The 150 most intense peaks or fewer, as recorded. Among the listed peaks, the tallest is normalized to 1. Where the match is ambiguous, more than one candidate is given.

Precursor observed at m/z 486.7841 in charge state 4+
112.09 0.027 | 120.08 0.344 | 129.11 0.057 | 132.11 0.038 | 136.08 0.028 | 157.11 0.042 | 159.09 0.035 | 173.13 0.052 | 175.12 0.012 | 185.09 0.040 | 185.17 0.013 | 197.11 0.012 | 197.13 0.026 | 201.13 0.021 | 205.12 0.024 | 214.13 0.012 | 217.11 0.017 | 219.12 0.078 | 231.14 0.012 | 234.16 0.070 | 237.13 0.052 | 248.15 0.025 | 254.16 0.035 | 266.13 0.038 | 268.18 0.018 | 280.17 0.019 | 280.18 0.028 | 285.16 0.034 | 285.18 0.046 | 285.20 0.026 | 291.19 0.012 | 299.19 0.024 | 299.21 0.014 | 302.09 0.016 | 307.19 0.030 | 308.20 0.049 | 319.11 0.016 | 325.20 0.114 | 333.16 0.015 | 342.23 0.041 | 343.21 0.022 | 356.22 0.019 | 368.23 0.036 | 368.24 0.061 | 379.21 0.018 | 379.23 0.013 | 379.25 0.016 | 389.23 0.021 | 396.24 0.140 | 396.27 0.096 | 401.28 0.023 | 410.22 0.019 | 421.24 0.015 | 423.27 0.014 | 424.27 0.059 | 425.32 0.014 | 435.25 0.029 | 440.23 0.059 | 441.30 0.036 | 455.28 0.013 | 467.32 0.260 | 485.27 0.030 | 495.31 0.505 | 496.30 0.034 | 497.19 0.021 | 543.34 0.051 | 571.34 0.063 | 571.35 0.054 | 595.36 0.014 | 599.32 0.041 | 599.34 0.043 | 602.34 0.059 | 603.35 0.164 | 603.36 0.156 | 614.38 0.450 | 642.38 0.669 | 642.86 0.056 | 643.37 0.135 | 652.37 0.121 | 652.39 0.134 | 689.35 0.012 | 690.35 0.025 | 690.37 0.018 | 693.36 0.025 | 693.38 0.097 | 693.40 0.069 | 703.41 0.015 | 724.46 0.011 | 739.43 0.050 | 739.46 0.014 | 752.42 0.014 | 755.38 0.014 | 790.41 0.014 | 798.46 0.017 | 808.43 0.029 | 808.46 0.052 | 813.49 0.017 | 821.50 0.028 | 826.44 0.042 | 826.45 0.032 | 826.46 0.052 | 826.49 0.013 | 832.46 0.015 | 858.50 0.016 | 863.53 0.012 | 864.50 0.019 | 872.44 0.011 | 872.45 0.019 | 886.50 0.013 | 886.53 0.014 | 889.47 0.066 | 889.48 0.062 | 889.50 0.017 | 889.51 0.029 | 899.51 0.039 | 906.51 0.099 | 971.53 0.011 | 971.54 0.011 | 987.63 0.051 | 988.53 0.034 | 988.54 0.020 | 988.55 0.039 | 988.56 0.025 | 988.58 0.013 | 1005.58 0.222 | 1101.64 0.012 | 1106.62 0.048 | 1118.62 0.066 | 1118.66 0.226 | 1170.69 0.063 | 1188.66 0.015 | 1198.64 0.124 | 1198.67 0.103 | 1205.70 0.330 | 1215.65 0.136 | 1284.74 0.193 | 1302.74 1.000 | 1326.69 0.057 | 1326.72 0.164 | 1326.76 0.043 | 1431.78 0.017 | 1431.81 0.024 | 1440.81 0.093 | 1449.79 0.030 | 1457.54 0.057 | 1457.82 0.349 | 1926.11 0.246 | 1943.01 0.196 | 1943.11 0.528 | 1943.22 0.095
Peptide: APRAVFPSIVGRPRHQGV 99%
Modifications: none
Calculated monoisotopic mass: 1943.0966 Da
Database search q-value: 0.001
Observed mass: 1943.107 Da
Stretches of unproven order: A1-R3, G11-R12, P13-R14, Q16-V18
What each peak is: 440.23 y4, 693.38 y6, 906.51 y8, 1005.58 y9, 1118.66 y10, 1205.70 y11, 603.35 y11 2+, 1302.74 y12, 1449.79 y13, 325.20 b3, 396.24 b4, 495.31 b5, 248.15 b5 2+, 642.38 b6, 739.43 b7, 826.46 b8, 821.50 b15 2+, 285.16 y3-H2O, 832.46 y7-NH3, 889.47 y8-NH3, 988.54 y9-NH3, 1101.64 y10-NH3, 1188.66 y11-NH3, 1284.74 y12-H2O, 642.86 y12-H2O 2+, 643.37 y12-NH3 2+, 1431.81 y13-H2O, 307.19 b3-H2O, 379.21 b4-NH3, 808.46 b8-H2O, 368.24 a4, 467.32 a5, 614.38 a6, 798.46 a8, 173.13 internal SI-CO, 185.09 internal PS, 201.13 internal SI, 214.13 internal GR, 254.16 internal PR, 266.13 internal HQ, 424.27 internal PRAV, 571.34 internal PRAVF

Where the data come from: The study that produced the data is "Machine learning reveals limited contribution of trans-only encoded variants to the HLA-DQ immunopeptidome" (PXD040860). Source species: Homo sapiens. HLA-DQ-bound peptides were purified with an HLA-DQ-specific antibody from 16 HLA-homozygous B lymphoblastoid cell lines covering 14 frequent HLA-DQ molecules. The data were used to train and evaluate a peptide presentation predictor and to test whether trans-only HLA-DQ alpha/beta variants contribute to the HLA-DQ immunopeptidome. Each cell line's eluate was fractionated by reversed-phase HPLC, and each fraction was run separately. Experimental condition: run type: fraction series; strain: IHW09100; material: HLA-homozygous B lymphoblastoid cells; medium: RPMI with 15% fetal bovine serum and sodium pyruvate; extract: HLA-DQ-bound peptides (SPVL3 antibody affinity eluate); fraction: RP-HPLC fraction 20. There was no protease digestion in this experiment. The instrument was TripleTOF 5600.